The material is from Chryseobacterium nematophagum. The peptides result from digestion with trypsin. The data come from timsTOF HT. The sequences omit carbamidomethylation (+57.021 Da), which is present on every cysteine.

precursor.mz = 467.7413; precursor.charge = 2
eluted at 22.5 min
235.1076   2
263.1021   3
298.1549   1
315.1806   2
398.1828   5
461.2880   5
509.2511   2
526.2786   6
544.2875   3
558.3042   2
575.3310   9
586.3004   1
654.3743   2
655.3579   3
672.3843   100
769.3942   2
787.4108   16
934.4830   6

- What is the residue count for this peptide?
  7 residues in total.

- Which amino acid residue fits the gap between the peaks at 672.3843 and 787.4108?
  It works out to 115.0265, which fits aspartate (D) (residue mass 115.0269).

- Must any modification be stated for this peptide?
  Negative.

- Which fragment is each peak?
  {"461.2880": "y3 +WKK", "575.3310": "y4 +N", "672.3843": "y5 +P", "787.4108": "y6 +D", "263.1021": "b2 +FD", "558.3042": "y4-NH3", "655.3579": "y5-NH3", "769.3942": "y6-H2O", "235.1076": "a2", "934.4830": "prec", "315.1806": "int(WK)", "398.1828": "int(PNW)", "526.2786": "int(PNWK)"}

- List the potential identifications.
  FDPNWKK
ID confidence: 0.99
Other contenders: none

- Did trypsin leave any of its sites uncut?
  1: after K6.

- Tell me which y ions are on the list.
  y3, y4, y5 and y6.

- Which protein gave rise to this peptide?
  T9SS C-terminal target domain-containing protein (D1631_00675, A0A3M7TED3), residues 594 to 600 (other genes whose proteins hold it: 1).